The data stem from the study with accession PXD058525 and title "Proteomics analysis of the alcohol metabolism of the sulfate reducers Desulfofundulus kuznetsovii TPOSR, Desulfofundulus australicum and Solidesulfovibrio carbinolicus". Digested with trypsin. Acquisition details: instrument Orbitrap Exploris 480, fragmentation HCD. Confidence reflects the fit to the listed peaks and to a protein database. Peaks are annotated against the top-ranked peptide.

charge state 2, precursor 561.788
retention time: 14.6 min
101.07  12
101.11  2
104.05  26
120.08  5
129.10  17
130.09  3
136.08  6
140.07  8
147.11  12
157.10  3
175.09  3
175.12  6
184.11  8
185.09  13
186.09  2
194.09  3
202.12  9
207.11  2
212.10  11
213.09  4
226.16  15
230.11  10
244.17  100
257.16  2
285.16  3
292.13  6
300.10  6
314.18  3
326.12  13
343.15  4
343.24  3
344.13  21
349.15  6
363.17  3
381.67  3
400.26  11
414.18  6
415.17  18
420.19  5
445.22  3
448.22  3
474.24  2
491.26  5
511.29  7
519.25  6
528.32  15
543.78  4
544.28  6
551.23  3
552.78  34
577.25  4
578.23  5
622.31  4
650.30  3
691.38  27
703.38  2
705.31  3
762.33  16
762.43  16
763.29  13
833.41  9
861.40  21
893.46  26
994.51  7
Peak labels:
ion	m/z
y1 +K	147.11
y2 +P	244.17
y3 +V	343.24
y4 +G	400.26
y5 +Q	528.32
y6 +Y	691.38
y8 +MA	893.46
y9 +T	994.51
b2 +QT	230.11
y1-H2O	129.10
y1-NH3	130.09
y2-H2O	226.16
y5-NH3	511.29
b2-H2O	212.10
b2-NH3	213.09
b3-H2O	343.15
b3-NH3	344.13
b4-H2O	414.18
b4-NH3	415.17
b5-H2O	577.25
b5-NH3	578.23
b6-H2O	705.31
b7-H2O	762.33
b8-H2O	861.40
a1	101.07
a2	202.12
precursor-H2O²⁺	552.78
int. GV	157.10
int. QG	186.09
int. QGV	285.16
int. YQ	292.13
int. YQG	349.15
int. AYQ	363.17
int. AYQG	420.19
int. YQGV	448.22
K immonium	101.11
M immonium	104.05
Y immonium	136.08
Proposed sequence: QTMAYQGVPK, almost certain
Elemental formula: C49H79N13O15S | Matched intensity: 77% | Bond coverage: 8 of 9 | Residues the ladder does not order: M3-A4